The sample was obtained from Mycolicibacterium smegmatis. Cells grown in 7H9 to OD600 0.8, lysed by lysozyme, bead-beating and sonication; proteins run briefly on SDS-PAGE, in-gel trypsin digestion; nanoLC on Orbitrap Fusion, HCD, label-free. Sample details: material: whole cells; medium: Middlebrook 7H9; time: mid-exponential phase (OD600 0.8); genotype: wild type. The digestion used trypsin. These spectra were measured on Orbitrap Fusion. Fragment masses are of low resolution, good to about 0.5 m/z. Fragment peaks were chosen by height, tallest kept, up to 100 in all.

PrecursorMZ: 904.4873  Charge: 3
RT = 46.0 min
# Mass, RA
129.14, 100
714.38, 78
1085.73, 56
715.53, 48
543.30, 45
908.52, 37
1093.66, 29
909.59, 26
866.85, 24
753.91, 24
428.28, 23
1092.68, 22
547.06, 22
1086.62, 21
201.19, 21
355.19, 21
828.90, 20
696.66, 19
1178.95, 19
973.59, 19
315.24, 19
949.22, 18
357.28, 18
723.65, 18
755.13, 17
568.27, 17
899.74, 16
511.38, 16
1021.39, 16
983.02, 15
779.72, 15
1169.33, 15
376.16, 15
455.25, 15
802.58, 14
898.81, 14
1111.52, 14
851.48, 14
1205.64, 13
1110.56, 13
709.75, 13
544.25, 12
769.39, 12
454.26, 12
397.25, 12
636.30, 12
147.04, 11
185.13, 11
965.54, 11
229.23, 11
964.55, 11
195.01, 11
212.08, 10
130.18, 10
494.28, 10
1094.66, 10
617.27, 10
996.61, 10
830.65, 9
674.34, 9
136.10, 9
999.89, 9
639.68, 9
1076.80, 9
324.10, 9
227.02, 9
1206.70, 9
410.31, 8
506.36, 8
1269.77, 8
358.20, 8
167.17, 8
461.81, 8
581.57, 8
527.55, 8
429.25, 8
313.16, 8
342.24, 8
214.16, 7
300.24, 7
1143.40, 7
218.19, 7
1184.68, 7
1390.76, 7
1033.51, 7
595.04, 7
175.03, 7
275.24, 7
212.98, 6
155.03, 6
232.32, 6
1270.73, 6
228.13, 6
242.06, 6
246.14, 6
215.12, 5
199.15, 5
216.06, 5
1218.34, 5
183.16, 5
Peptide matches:
  DLKADPEKVNPNGGAIALGHPLGATGAK (99%)
Elemental formula: C118H195N35O38
Matched intensity: 41%
Cleavages seen: 19 of 27
Protein match: Acetyl-CoA acetyltransferase (MSMEG_6008, A0R4Z5)
Residues: 319-346
Order taken from the database: D1-L2, P6-E7, K8-V9, P11-N12, G13-A15, L22-A24
Fragment assignments: 147.04 = y1, 218.19 = y2, 275.24 = y3, 376.16 = y4, 617.27 = y7, 714.38 = y8, 851.48 = y9, 908.52 = y10, 511.38 = y11²⁺, 1092.68 = y12, 1205.64 = y13, 1390.76 = y16, 229.23 = b2, 357.28 = b3, 428.28 = b4, 543.30 = b5, 769.39 = b7, 996.61 = b9, 1110.56 = b10, 753.91 = b15²⁺, 999.89 = b20²⁺, 129.14 = y1-H2O, 410.31 = b4-H2O, 201.19 = a2 or y2-NH3, 547.06 = y12²⁺ or b10-H2O²⁺, 898.81 = precursor-H2O³⁺, 544.25 = b5 isotope, 909.59 = y10 isotope, 1206.70 = y13 isotope